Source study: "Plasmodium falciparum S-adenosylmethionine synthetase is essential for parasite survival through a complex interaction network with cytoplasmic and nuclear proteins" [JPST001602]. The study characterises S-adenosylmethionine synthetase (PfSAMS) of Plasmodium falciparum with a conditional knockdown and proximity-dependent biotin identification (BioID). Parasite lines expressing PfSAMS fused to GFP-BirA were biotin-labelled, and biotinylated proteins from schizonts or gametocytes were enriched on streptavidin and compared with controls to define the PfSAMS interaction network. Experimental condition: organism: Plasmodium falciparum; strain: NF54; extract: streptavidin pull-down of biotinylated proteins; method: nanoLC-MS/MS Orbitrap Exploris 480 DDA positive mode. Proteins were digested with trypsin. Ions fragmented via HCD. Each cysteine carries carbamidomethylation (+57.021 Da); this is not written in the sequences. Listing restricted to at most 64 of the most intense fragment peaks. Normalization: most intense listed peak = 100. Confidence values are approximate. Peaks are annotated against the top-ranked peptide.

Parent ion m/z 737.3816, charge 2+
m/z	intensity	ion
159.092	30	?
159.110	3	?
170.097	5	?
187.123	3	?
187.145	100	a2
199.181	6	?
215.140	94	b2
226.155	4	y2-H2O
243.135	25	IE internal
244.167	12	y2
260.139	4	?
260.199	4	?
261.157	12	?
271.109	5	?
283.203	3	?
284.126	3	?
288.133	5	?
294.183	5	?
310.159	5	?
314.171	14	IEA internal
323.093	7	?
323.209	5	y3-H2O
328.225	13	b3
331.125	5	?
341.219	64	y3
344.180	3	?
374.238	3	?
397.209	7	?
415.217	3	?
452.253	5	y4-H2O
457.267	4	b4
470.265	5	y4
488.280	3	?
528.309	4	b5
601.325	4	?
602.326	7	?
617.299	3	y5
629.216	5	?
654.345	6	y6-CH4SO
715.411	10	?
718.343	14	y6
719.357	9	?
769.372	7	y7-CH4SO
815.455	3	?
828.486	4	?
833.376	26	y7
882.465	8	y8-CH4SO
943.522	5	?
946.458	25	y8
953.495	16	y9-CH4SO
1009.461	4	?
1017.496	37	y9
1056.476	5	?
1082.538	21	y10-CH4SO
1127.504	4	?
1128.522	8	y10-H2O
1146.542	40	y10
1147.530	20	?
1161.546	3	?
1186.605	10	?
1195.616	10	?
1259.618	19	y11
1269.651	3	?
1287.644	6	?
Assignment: TLIEALDTM(+15.99)EPPK
Probability: 0.99
Elemental formula: C64H108N14O23S; Mass error: +3.7 ppm; Explained intensity: 71%; Bond coverage: 10 of 12; Observed mass: 1472.749 Da; Order not shown by the fragments: T1-L2, P12-K13
Apparently also in the isolation window: WTNEDILNNINK (2+), giving y2 261.157, b2 288.133, y5 602.326, y6 715.411, y8 943.522, y10 1186.605